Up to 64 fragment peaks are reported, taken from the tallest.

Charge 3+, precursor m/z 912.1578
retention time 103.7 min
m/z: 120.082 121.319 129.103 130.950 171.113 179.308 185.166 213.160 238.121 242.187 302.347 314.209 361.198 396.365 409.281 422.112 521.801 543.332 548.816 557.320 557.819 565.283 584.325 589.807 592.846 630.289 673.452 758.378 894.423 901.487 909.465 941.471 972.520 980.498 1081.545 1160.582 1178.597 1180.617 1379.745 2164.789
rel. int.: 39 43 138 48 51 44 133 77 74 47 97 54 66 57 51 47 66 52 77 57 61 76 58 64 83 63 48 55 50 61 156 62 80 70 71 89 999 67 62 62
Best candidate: LKTWELLTAGAIAGMPAAFLTTPFDV [possible]
Fragment assignments: 120.082 imm. F, 242.187 b2, 548.816 b10-17(2+), 557.320 b10(2+), 557.819 b10(2+) 13C, 584.325 b11-17(2+), 592.846 b11(2+), 1081.545 y10, 1160.582 y11-18, 1178.597 y11

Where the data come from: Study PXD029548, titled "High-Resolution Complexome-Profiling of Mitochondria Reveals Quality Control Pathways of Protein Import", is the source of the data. The origin of the sample is Saccharomyces cerevisiae. Experimental condition: material: isolated mitochondria; extract: digitonin-solubilised protein complexes, blue native gel slice; fraction: gel slice 113. Protein cleavage by trypsin. Acquisition instrument: Orbitrap Exploris 480.